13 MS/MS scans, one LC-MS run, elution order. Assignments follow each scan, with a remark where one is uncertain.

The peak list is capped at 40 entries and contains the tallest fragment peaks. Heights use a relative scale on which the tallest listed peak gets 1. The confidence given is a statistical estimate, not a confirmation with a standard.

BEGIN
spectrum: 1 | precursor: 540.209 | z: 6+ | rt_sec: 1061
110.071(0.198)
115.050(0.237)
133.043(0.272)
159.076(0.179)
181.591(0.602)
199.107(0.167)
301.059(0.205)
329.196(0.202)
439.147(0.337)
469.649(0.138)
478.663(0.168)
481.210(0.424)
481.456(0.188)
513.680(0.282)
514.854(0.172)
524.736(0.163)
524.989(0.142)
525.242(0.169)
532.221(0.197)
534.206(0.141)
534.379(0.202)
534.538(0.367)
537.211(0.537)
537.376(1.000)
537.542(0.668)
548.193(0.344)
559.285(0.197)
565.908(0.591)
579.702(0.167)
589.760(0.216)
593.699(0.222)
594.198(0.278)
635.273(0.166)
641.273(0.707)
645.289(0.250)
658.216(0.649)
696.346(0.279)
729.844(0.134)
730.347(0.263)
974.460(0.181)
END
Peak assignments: y3 329.20, y5 559.29, y6 696.35, y10 2+ 589.76, y14 3+ 532.22, y15 3+ 565.91, y17 3+ 641.27, b9 2+ 513.68, b10 2+ 593.70, b11 2+ 658.22, b11 3+ 439.15, b14 3+ 548.19, a1 133.04, precursor-H2O 6+ 537.21, precursor-NH3 6+ 537.38, int(TG) 159.08, H immonium 110.07, precursor-NH3 6+ 13C 537.54, b10 2+ 13C 594.20
Ranked matches:
- C(cam)SC(cam)HGHSEAC(cam)EPETGAC(cam)QGC(cam)QHHTEGPR	0.90
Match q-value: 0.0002

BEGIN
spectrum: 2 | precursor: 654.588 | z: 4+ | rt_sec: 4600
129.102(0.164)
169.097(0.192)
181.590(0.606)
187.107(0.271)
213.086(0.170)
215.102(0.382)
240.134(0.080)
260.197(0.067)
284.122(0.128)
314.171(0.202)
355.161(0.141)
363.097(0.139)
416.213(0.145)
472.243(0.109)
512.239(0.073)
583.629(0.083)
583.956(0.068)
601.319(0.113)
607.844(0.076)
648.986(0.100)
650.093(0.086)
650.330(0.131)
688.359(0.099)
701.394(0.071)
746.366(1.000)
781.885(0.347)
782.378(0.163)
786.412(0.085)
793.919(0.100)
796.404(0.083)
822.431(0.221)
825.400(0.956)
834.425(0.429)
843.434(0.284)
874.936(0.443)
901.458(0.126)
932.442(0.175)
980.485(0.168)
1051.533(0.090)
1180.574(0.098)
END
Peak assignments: y4 416.21, y7 688.36, y13 2+ 607.84, y17 2+ 793.92, y18 2+ 822.43, y1-H2O 129.10, b7-H2O 796.40, precursor-NH3 4+ 650.33
Ranked matches:
- TKPQDMISAGGESVAGITAISGKPGDK	0.90
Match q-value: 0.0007

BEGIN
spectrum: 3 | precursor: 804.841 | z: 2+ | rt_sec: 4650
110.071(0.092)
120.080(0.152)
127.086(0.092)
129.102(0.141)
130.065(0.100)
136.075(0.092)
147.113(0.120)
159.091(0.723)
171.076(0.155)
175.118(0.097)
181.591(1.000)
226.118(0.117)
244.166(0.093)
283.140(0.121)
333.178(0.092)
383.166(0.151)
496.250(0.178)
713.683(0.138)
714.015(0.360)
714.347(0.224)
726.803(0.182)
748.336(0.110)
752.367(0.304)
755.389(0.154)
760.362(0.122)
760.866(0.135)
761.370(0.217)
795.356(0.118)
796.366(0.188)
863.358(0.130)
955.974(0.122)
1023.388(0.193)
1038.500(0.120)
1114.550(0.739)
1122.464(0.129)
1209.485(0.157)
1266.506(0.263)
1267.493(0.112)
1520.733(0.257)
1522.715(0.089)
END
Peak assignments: y1 147.11, y3 333.18, y6 748.34, y7 863.36, y8 1023.39, y9 1122.46, y10 1209.49, y11 1266.51, y12 2+ 726.80, a2 129.10, W immonium 159.09
Ranked matches:
- GVWGSVC(cam)DDNWGEK	0.99
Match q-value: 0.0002

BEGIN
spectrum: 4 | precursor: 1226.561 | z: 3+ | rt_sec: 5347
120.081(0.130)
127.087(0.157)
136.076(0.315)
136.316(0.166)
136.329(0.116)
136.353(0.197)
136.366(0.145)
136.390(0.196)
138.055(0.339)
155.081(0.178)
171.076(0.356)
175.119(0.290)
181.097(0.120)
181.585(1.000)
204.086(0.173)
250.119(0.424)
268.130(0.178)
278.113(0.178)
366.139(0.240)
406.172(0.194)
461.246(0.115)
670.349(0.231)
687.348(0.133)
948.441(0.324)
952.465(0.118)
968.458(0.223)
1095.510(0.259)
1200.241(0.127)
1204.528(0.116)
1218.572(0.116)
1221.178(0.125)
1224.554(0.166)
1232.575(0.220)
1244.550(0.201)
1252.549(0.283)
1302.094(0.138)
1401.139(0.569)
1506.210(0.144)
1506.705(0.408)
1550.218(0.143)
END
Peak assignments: y1 175.12, y4 461.25, y6 687.35, y9 948.44, y10 1095.51, y11 1232.58, y17 2+ 968.46, y23 2+ 1252.55, y24 2+ 1302.09, y26 2+ 1401.14, y28 2+ 1506.21, b2 278.11, b3 406.17, a2 250.12, F immonium 120.08, Y immonium 136.08, y28 2+ 13C 1506.71
Ranked matches:
- NYQSSSPLPTVGSSYSSPDYSLQHFSSSPESQAR	0.90
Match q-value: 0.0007

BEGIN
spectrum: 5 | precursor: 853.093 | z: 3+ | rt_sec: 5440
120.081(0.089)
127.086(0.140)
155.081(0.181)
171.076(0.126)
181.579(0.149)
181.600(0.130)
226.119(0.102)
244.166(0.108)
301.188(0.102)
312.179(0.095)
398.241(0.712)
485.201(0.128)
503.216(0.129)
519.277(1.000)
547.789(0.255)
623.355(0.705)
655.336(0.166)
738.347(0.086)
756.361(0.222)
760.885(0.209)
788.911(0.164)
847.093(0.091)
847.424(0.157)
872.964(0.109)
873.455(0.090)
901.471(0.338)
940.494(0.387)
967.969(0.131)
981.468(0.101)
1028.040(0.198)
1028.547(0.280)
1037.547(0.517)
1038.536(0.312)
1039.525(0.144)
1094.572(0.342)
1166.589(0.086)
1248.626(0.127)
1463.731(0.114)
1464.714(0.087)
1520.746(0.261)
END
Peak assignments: y2 244.17, y8 940.49, y9 1037.55, y9 2+ 519.28, y10 1094.57, y10 2+ 547.79, precursor-H2O 3+ 847.09, precursor-NH3 3+ 847.42, int(PGA) 226.12, F immonium 120.08
Ranked matches:
- MKMPTFSTPGAKGEGPDVHMTLPK	0.60
- anything else	0.40

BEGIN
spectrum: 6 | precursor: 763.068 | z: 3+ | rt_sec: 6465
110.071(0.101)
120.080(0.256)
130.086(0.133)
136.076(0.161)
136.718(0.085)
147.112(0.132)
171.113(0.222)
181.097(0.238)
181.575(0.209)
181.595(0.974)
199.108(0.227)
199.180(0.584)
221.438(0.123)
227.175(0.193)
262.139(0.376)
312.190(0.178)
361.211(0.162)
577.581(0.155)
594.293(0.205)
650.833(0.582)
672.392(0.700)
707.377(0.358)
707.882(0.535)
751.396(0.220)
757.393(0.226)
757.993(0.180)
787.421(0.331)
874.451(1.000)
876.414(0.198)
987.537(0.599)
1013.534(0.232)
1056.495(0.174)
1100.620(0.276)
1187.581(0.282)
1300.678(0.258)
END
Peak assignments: y1 147.11, y2 262.14, y3 361.21, y6 672.39, y7 787.42, y8 874.45, y9 987.54, y10 1100.62, b2 227.18, b12 1187.58, y1-NH3 130.09, b11-H2O 1056.50, a2 199.18, precursor-NH3 3+ 757.39, int(PT-CO) 171.11, int(PT-H2O) 181.10, int(PT) 199.11, int(PTL) 312.19
Ranked matches:
- LISGDSSSEPTLLLSDPTLVDK	0.90
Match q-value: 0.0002

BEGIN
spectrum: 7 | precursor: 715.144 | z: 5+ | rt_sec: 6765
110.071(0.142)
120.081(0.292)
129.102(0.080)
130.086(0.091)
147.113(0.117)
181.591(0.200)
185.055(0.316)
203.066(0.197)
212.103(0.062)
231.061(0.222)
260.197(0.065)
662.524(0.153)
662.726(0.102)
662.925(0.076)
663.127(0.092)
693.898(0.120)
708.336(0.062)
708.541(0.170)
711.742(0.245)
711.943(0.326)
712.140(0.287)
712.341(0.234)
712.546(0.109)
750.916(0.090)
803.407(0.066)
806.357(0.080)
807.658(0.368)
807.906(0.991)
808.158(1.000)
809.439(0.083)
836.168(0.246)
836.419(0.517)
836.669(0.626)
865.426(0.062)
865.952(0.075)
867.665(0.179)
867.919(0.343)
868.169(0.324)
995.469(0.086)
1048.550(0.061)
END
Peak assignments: y1 147.11, y2 260.20, y8 995.47, y13 2+ 806.36, b2 231.06, b15 2+ 865.95, y1-H2O 129.10, y1-NH3 130.09, a2 203.07, precursor-NH3 5+ 711.74, H immonium 110.07, F immonium 120.08, precursor-NH3 5+ 13C 711.94, precursor-NH3 5+ 13C2 712.14, precursor-NH3 5+ 13C3 712.34
Ranked matches:
- DDNPNLPRLVRPEVDVMC(cam)TAFHDNEETFLK	0.60
- anything else	0.40

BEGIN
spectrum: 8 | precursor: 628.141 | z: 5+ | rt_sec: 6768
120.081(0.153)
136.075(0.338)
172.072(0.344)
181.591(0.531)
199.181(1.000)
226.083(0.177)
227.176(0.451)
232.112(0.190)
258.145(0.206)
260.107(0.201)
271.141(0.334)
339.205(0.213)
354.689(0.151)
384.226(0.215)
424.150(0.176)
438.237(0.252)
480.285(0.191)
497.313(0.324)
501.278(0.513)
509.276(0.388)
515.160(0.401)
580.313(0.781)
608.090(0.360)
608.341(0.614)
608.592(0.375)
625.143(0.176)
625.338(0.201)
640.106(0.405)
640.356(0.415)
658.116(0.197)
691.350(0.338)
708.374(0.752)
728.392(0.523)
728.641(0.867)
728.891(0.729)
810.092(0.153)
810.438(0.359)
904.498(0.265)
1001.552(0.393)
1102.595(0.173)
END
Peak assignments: y3 438.24, y4 509.28, y5 580.31, y6 708.37, y6 2+ 354.69, y8 904.50, y9 1001.55, y9 2+ 501.28, y10 1102.60, y11 2+ 625.34, y21 3+ 810.09, b2 227.18, b5 497.31, y2-NH3 258.15, y6-NH3 691.35, b5-NH3 480.29, a2 199.18, int(GN) 172.07, int(VC(cam)-CO) 232.11, int(VC(cam)) 260.11, int(GNV) 271.14, int(LGNV) 384.23, F immonium 120.08, Y immonium 136.08
Ranked matches:
- LLGNVLVC(cam)VLAHHFGKEFTPPVQAAYQK	0.90
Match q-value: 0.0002

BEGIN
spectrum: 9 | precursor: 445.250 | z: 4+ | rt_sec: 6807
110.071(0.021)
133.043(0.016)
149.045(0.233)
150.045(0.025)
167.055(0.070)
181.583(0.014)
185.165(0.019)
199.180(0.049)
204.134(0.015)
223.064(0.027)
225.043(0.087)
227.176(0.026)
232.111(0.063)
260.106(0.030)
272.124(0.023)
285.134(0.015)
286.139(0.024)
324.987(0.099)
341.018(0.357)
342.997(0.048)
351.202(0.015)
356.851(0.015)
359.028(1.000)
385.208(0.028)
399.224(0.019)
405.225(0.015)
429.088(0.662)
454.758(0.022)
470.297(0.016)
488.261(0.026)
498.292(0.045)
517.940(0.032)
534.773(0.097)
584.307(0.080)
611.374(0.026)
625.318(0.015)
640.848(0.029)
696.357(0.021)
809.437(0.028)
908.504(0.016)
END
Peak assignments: y14 3+ 498.29, b3 286.14, b4 399.22, b11 2+ 534.77
Ranked matches:
- DVALKPDGNTGKQIPPK	0.45
- anything else	0.55
Probably co-isolated: LLGNVLVC(cam)VLAHHFGK (4+), giving y2 204.13, b2 227.18, y3 351.20, y4 488.26, y5 625.32, y6 696.36, y7 809.44, y8 908.50

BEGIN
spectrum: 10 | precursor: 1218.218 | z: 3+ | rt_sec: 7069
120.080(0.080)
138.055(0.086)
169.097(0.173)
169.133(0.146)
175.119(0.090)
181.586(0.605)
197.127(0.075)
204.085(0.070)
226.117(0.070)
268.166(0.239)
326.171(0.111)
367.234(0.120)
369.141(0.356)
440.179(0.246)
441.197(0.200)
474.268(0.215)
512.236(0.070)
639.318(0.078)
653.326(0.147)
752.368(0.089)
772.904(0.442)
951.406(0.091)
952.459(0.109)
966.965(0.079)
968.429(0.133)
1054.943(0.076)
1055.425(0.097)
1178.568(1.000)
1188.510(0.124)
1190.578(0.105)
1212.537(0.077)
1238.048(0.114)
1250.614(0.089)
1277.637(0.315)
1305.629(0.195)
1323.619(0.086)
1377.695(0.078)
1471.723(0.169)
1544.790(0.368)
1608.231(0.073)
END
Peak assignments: y1 175.12, y4 474.27, y6 752.37, y7 2+ 441.20, y8 968.43, y10 1178.57, y11 1277.64, y11 2+ 639.32, y14 1544.79, y14 2+ 772.90, b3 369.14, b4 440.18, b9 951.41, b12-H2O 1188.51, precursor-NH3 3+ 1212.54, int(AP) 169.10, int(PV-CO) 169.13, int(PV) 197.13, int(AGP) 226.12, int(APV) 268.17, int(PVE) 326.17, int(VPAV) 367.23, int(PVEDA) 512.24
Ranked matches:
- (pyro)-QEQAPVEDAGPTGANEDDSDVPAVVPLSEYDAVER	0.90
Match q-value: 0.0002

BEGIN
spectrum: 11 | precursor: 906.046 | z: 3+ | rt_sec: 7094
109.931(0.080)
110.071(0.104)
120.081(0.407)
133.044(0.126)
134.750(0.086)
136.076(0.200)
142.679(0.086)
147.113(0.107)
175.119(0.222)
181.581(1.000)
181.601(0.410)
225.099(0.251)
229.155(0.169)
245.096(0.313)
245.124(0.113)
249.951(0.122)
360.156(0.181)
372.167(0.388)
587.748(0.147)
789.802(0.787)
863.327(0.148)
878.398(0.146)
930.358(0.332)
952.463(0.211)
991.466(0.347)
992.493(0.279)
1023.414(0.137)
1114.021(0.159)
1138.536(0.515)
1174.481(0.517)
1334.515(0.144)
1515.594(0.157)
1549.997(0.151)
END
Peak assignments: y1 175.12, y7 930.36, y9 1174.48, y9 2+ 587.75, y10 1334.52, y12 2+ 789.80, y13 2+ 863.33, b2 225.10, b3 372.17, b7 878.40, b8 991.47, b9 1138.54, y2-NH3 245.12, int(PM(ox)) 245.10, int(PFD) 360.16, H immonium 110.07, F immonium 120.08, C(cam) immonium 133.04, Y immonium 136.08
Ranked matches:
- SHFFPFDLFPM(ox)C(cam)PFGC(cam)QC(cam)YSR	0.90
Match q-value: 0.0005

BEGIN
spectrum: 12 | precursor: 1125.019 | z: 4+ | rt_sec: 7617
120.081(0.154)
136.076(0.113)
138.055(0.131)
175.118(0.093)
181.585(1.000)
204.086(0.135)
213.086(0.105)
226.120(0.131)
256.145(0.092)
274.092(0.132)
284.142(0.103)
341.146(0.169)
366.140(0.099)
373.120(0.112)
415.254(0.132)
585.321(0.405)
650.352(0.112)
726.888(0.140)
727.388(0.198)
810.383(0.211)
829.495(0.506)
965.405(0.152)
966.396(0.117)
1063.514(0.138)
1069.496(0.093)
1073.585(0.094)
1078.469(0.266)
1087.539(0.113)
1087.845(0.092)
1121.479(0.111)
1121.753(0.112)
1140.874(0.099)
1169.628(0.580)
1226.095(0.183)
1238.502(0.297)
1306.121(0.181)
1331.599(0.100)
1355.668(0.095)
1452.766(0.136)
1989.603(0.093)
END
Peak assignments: y1 175.12, y7 829.50, y7 2+ 415.25, y11 1169.63, y11 2+ 585.32, y13 1452.77, y13 2+ 726.89, b8 965.41, b9 1078.47, b10 1238.50, int(DPQ) 341.15, int(C(cam)PD) 373.12, int(PDPQIV) 650.35, F immonium 120.08, y13 2+ 13C 727.39
Ranked matches:
- FIDDMEDVLC(cam)PDPQIVC(cam)PDLPC(cam)QTDAPWPGGEPPVTFLR	0.60
- anything else	0.40

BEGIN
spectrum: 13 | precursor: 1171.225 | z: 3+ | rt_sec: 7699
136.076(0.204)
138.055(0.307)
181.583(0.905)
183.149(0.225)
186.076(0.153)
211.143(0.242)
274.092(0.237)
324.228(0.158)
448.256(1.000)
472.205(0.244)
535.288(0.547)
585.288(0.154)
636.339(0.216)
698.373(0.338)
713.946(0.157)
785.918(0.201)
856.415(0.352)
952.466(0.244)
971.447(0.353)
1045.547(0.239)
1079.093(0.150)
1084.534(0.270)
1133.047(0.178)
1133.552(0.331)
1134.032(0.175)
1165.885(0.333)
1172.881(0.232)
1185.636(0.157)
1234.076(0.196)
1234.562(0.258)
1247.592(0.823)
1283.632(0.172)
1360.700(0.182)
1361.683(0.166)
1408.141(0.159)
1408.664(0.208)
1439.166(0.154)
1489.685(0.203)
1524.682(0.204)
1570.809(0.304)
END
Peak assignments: y4 448.26, y5 535.29, y6 636.34, y8 856.42, y9 971.45, y10 1084.53, y11 1247.59, y12 1360.70, y14 1570.81, y14 2+ 785.92, y22 2+ 1234.08, b4 472.21, b5 585.29, b6 698.37, b9 1045.55, b13-NH3 1489.69, int(PL-CO) 183.15, int(PL) 211.14, int(PLI) 324.23, Y immonium 136.08
Ranked matches:
- IEDNLITFVC(cam)ETATSSC(cam)PLIYLDGYTSPGFK	0.90
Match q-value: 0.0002

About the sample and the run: The sample was sourced from Homo sapiens. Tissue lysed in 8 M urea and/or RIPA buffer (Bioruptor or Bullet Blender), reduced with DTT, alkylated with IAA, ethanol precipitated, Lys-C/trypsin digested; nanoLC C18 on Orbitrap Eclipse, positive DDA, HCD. The proteins were cleaved with trypsin. Instrument: Orbitrap Eclipse (fragmentation by HCD).